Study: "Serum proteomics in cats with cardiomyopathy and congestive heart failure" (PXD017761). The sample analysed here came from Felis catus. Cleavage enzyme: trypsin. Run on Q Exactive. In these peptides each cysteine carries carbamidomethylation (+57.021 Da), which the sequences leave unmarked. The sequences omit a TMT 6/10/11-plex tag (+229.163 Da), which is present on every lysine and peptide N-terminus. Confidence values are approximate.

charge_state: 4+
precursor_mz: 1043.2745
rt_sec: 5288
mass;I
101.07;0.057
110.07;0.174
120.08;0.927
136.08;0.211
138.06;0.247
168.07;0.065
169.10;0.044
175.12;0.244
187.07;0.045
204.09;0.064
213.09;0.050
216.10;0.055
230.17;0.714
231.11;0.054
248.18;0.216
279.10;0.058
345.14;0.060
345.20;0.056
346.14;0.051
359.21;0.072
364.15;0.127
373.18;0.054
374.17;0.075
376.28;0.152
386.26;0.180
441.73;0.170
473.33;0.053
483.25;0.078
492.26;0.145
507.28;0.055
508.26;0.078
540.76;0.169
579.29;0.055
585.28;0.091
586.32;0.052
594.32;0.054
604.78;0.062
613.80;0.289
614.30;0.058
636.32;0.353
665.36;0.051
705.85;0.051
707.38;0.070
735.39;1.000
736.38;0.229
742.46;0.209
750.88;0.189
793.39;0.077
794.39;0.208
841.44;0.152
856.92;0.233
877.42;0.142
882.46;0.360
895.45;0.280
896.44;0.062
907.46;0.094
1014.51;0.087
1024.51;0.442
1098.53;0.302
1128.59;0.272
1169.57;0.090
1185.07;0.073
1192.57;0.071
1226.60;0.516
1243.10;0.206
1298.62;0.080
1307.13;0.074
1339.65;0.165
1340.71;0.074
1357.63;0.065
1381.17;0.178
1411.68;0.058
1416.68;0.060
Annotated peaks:
- y5, 742.46
- y8, 1128.59
- y11++, 750.88
- y13++, 856.92
- y14++, 907.46
- y19++, 1192.57
- y20++, 1243.10
- y21++, 1307.13
- b1, 345.20
- b2, 508.26
- b3, 579.29
- b4, 636.32
- b5, 735.39
- b6, 882.46
- b8, 1098.53
- b9, 1169.57
- b10, 1226.60
- b11, 1339.65
- y7-NH3, 1014.51
- y9-NH3++, 613.80
- y21-NH3++, 1298.62
- internal-PA, 169.10
- internal-DA, 187.07
- internal-PD, 213.09
- internal-TN, 216.10
- internal-TDAG, 345.14
- internal-FTD-H2O, 346.14
- internal-FTD, 364.15
- internal-DRT, 373.18
- internal-PECPK, 841.44
- Q immonium, 101.07
- F immonium, 120.08
- Y immonium, 136.08
- intact tag, 230.17
Assignment: DYAGVFTDAGLAFQTNTNLQTPDRTDPECPKPAT - near certain, 99%
PTMs: only the fixed ones | Backbone bonds with an ion: 18 of 33 | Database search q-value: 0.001 | Taxon: Felis catus | Measured neutral mass: 4169.069 Da | Peptide ends: one end was not made by the enzyme | Residues whose order the peaks leave open: T7-D8, A12-F13, N16-Q20, P22-D23, R24-D26, P27-C29, P30-T34